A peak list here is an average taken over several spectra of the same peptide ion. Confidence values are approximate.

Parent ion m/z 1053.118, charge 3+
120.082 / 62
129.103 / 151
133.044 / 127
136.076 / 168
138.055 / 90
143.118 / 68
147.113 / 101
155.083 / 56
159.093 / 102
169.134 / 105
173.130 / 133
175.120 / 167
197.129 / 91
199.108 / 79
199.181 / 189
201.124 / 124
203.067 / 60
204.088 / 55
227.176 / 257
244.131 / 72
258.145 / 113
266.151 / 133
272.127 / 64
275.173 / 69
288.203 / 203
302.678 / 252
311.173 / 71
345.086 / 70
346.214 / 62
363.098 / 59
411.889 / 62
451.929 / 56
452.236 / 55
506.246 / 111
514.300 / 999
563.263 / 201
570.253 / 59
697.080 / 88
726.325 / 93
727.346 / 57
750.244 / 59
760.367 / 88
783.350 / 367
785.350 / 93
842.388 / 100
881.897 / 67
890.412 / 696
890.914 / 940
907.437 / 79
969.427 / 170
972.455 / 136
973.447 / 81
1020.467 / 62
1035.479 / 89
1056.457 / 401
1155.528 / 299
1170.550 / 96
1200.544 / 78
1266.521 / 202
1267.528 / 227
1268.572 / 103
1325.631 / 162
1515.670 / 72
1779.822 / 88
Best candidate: DSC(cam)QGDSGGPVAC(cam)N(deam)GQLQGIVSWGYGC(cam)AQK [confident, 99%]
Mods: carbamidomethylation on C3, carbamidomethylation on C13, deamidation on N14 and carbamidomethylation on C27
Backbone bonds with an ion: 15 of 29
Order not shown by the fragments: D1-S2, Q4-S7, G8-L17, G19-I20
Marked peaks: y1-H2O+ at 129.103, C(cam) immonium at 133.044, Y immonium at 136.076, y1+ at 147.113, W immonium at 159.093, b2+ at 203.067, y2-NH3+ at 258.145, y2+ at 275.173, int(GGPV) at 311.173, b3-H2O+ at 345.086, y3+ at 346.214, b3+ at 363.098, y4+ at 506.246, y5+ at 563.263, y6+ at 726.325, y13++ at 727.346, b7+ at 750.244, y7+ at 783.350, y8+ at 969.427, y9+ at 1056.457, y10+ at 1155.528, y12+ at 1325.631

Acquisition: Species: Escherichia coli. The experiment used HCD for fragmentation.